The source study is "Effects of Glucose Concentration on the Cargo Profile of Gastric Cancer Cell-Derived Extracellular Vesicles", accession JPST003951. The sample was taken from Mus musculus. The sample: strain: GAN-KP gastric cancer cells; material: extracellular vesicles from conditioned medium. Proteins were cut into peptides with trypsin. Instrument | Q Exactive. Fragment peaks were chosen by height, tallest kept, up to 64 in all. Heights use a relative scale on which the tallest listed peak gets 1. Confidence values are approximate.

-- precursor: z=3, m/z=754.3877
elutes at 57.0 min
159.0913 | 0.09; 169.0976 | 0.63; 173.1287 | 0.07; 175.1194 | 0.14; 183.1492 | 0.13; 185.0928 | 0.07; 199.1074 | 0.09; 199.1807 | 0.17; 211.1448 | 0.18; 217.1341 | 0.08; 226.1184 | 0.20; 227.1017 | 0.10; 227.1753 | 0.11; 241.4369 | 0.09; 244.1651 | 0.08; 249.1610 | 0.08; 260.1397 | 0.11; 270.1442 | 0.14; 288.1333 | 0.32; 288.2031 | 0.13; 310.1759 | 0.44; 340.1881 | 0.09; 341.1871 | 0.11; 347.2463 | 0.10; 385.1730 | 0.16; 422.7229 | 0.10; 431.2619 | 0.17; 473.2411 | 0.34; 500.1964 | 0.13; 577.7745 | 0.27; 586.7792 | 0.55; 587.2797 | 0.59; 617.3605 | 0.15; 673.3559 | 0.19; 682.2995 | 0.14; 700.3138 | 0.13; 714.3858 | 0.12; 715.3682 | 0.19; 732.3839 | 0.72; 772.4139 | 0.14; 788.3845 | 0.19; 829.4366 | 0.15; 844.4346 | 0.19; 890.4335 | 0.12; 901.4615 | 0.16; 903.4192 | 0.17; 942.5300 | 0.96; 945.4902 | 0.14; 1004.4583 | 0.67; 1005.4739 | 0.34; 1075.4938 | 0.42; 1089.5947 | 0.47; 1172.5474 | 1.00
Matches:
* KVLFEDPLFPATDDSLYYK 0.99
Calculated monoisotopic mass: 2260.1304 Da
Mass error: +4.8 ppm
Bond coverage: 12 of 18
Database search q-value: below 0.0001
Source protein: Calpain-5 (Capn5, O08688)
Position in protein: 24-42
Protein's organism: Mus musculus
Observed mass: 2260.141 Da
Ion assignments: y2 at 310.1759 | y3 at 473.2411 | y5 at 673.3559 | y6 at 788.3845 | y7 at 903.4192 | y8 at 1004.4583 | y9 at 1075.4938 | y10 at 1172.5474 | y10²⁺ at 586.7792 | b5 at 617.3605 | b6 at 732.3839 | b7 at 829.4366 | b8 at 942.5300 | b9 at 1089.5947 | y10-H2O²⁺ at 577.7745 | b2-NH3 at 211.1448 | b6-H2O at 714.3858 | b6-NH3 at 715.3682 | internal PA at 169.0976 | internal PAT at 270.1442 | internal PATD at 385.1730 | internal PATDD at 500.1964 | y10²⁺ iso1 at 587.2797